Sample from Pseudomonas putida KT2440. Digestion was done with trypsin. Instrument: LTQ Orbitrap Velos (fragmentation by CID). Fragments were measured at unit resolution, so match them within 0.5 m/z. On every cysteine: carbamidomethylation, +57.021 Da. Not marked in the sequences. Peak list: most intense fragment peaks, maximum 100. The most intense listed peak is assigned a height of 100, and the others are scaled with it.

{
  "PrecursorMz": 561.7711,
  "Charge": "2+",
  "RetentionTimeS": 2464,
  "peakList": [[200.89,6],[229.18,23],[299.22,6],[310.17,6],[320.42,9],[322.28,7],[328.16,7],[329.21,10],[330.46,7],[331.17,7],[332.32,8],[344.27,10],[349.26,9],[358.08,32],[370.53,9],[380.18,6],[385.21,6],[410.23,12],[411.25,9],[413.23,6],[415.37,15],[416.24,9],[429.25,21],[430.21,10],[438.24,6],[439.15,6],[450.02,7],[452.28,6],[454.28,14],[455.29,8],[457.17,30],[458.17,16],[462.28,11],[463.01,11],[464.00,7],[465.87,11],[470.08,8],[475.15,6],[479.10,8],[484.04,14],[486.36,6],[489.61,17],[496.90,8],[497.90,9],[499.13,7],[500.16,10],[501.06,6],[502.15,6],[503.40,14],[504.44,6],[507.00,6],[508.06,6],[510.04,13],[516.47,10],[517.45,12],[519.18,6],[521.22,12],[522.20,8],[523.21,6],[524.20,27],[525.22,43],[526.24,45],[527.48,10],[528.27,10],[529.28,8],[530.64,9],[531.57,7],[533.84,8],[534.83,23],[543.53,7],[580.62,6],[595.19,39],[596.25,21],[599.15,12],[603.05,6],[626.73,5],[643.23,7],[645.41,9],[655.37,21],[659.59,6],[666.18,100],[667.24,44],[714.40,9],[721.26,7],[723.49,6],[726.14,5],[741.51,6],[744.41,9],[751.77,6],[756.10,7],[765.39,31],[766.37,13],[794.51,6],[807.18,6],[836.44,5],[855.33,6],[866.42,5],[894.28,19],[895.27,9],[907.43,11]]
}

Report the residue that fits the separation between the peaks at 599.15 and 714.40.
The residue matching the gap of 115.25 is aspartate (D), residue mass 115.03.

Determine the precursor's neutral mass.
Result 1121.528 Da; calc: (m/z − 1.00728) × 2.

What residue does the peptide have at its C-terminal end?
R, arginine.

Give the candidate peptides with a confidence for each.
* IDEVAADSFR	secure, 99%

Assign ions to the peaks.
229.18 b2
358.08 b3
429.25 a4
439.15 b4-H2O
457.17 b4
524.20 y4
595.19 y5
599.15 b6
666.18 y6
667.24 y6 isotope
714.40 b7
765.39 y7
766.37 y7 isotope
894.28 y8
895.27 y8 isotope

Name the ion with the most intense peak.
The annotation at m/z 666.18 is y6, which stands for the last 6 residues (AADSFR), charge 1+.

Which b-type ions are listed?
b2, b3, b4, b6 and b7.

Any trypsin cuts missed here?
None present.